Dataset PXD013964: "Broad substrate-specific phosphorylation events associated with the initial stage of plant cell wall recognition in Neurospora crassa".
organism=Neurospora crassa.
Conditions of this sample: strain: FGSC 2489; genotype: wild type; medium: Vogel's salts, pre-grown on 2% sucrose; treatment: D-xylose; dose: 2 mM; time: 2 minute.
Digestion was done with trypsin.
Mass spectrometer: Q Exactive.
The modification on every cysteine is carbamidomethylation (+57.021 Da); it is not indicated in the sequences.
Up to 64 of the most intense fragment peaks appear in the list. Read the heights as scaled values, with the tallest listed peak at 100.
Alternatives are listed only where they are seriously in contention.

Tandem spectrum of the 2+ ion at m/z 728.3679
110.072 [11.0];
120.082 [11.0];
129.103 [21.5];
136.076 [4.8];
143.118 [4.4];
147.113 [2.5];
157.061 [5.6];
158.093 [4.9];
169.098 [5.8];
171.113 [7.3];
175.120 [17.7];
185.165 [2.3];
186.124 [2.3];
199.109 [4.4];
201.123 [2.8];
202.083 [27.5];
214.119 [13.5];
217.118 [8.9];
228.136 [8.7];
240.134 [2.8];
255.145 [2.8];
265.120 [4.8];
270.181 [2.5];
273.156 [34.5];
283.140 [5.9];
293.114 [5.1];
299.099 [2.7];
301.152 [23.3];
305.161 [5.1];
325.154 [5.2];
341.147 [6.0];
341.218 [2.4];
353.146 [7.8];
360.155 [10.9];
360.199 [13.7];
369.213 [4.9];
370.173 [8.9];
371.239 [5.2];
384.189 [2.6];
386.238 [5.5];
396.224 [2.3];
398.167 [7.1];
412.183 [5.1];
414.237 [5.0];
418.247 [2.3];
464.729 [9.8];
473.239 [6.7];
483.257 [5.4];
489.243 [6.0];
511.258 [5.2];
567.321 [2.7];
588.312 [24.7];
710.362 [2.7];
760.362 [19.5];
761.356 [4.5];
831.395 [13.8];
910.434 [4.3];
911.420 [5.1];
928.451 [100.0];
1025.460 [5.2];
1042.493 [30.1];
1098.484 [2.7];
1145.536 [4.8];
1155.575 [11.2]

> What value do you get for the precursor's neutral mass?
1454.721 Da, calculated as (m/z − 1.00728) × 2.

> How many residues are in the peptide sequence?
A total of 15 residues.

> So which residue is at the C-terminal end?
Residue: arginine (R).

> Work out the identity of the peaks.
y1 +R (175.120), y3 +QG (360.199), y4 +E (489.243), y5 +V (588.312), y7 +GD (760.362), y8 +A (831.395), y9 +P (928.451), y9^2 (464.729), y10 +N (1042.493), y11 +L (1155.575), b3 +SGG (202.083), b4 +V (301.152), b5 +L (414.237), y1-NH3 (158.093), y9-H2O (910.434), y9-NH3 (911.420), y10-NH3 (1025.460), b4-H2O (283.140), b5-H2O (396.224), b6-NH3 (511.258), a4 (273.156), a5 (386.238), internal PA (169.098), internal GGV (214.119), internal LN (228.136), internal GVL (270.181), internal PAGD (341.147)

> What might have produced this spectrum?
SGGVLNPAGDVEQGR
Confidence in the match: very likely, 90%
Competing matches: none

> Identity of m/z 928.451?
Ion y9 is the peak at m/z 928.451: the last 9 residues (PAGDVEQGR), charge 1+.